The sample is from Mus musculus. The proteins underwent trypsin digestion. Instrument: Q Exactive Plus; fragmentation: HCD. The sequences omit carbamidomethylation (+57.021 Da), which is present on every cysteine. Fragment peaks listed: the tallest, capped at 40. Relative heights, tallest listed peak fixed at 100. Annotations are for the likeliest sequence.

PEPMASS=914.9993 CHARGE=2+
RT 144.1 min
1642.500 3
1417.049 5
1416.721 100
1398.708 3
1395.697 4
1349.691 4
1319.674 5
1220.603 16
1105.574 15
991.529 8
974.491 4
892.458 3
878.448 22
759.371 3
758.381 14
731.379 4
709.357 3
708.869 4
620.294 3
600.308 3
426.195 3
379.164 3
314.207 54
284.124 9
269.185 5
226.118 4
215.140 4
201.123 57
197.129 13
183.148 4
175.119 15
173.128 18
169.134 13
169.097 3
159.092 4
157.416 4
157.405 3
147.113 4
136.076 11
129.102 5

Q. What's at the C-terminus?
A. It is arginine (R).

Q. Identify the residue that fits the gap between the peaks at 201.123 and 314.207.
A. That is a gap of 113.084, so it matches leucine or isoleucine (L/I) (residue mass 113.084).

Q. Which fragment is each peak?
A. 175.12 = y1 +R | 731.38 = y7 | 878.45 = y8 +F | 991.53 = y9 +I | 1105.57 = y10 +N | 1220.60 = y11 +D | 1319.67 = y12 +V | 1416.72 = y13 +P | 708.87 = y13++ | 201.12 = b2 +SL | 314.21 = b3 +L | 600.31 = y6-NH3 | 1398.71 = y13-H2O | 173.13 = a2 | 169.13 = internal VP-CO | 197.13 = internal VP | 426.20 = internal PVDN

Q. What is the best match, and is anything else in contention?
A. SLLVPVDNIFNASQGVR, 0.99

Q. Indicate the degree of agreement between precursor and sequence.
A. Error -0.1 ppm vs. calculated m/z 914.9994.